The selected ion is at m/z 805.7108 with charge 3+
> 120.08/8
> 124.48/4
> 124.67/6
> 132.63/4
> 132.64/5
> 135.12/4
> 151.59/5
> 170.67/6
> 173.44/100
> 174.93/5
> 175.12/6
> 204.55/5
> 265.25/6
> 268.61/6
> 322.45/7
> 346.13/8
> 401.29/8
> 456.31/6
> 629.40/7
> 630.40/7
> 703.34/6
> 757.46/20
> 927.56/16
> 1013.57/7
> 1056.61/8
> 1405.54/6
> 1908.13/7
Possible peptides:
* YSGGNC(+57.02)VTDEFEEGIQDIILR | 90%
Molecular formula: C103H159N27O38S
From protein: BAG family molecular chaperone regulator 5 (Bag5, Q8CI32)
Species: Mus musculus
Measured neutral mass: 2414.111 Da
Peptide ends: one end was not made by the enzyme
Stretches of unproven order: Y1-G3, G4-E12, G14-I15, D17-I18
Fragment assignments: y6 757.46, y8 927.56, y3 401.29, imm(F) 120.08, y9 1056.61, internal TDE 346.13, y5 629.40, y1 175.12, y18 3+ 703.34

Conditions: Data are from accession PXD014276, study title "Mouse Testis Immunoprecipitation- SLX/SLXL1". Sample from Mus musculus. Immunoprecipitation of SLX/SLXL1 from mouse testis lysate followed by mass spectrometry. Testes from wild type, Slx knockout, Slxl1 knockout and double knockout males were compared to identify interacting proteins. Recorded for this sample: material: testis lysate; treatment: SLX/SLXL1 antibody immunoprecipitation. Digestion was done with trypsin. How were the ions fragmented? By HCD.